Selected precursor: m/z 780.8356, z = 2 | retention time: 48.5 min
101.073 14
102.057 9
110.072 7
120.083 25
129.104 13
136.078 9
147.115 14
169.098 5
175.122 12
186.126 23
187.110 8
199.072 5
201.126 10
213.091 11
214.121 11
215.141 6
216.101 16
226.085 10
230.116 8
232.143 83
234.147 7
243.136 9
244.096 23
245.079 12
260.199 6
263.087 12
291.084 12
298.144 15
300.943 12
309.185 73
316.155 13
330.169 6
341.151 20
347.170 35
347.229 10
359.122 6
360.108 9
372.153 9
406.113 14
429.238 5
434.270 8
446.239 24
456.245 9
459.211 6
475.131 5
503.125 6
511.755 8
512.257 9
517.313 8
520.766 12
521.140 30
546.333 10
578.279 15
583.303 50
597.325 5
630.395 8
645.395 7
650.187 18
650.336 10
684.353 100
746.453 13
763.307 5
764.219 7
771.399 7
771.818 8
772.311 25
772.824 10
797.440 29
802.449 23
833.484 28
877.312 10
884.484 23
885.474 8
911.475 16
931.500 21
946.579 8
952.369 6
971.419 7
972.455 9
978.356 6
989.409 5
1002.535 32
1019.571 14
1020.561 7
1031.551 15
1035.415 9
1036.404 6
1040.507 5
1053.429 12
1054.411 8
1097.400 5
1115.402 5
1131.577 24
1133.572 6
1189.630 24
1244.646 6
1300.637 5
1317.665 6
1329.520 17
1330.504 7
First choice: C(+39.99)FDDENITHVDGR (prob. 75%); alternatively another sequence or form (prob. 25%)
Observed mass: 1559.657 Da
Fragment matches:
102.06	Imm-E
110.07	Imm-H
120.08	Imm-F
175.12	y1
215.14	internal-IT
216.10	internal-EN-28
226.09	internal-EN-18
232.14	y2
244.10	internal-EN
245.08	internal-DE
263.09	a2
291.08	b2
347.17	y3
359.12	internal-DEN
360.11	internal-DDE
406.11	b3
446.24	y4
456.25	y8^2+
503.13	b4-18
511.76	y9-18^2+
512.26	y9-17^2+
520.77	y9^2+
521.14	b4
578.28	y10^2+
583.30	y5
650.19	b5
684.35	y6
764.22	b6
771.82	precursor-18^2+
772.31	precursor-17^2+
797.44	y7
877.31	b7
911.48	y8
978.36	b8
1040.51	y9
1097.40	b9-18
1115.40	b9
1329.52	b11

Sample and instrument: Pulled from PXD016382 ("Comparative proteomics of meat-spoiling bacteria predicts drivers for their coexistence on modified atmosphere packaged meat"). Experimental condition: material: bacterial cells; medium: meat simulation medium; time: exponential growth phase. Proteolysis: trypsin. Instrument used: Q Exactive HF-X. Fragmentation used: HCD.